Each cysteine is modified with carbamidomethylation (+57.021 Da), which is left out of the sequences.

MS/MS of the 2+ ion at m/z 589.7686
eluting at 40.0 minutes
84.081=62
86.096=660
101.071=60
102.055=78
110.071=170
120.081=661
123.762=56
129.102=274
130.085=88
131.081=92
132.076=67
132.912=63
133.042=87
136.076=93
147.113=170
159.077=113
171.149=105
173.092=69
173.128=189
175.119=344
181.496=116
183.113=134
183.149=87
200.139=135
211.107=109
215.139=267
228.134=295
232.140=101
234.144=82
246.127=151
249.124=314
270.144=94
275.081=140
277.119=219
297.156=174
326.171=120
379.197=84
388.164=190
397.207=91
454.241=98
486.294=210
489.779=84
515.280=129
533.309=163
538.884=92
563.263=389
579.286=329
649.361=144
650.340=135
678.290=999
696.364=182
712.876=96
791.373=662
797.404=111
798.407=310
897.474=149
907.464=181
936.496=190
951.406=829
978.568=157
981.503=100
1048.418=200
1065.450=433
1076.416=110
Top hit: INCIDCLDR [99%]
Chemical formula: C46H79N15O17S2
Calculated mass: 1177.5220 Da
Mass error: +0.6 ppm
Bonds covered: 6 of 8
Species: Toxoplasma gondii
Precursor neutral mass: 1177.523 Da
Residues whose order the peaks leave open: C6-D8
Annotated peaks:
86.096,immonium L/I
133.042,immonium C(cam)
175.119,y1
200.139,a2
211.107,b2-17
228.134,b2
275.081,internal-NC
388.164,b3
563.263,y4
678.290,y5
791.373,y6
951.406,y7
1048.418,y8-17
1065.450,y8

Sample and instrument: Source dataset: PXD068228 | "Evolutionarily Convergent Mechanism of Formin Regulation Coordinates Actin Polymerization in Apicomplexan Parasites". Sample species: Toxoplasma gondii ME49. Experimental condition: strain: ME49; extract: in-gel tryptic digest. Protein cleavage by trypsin. Which instrument? Orbitrap Eclipse.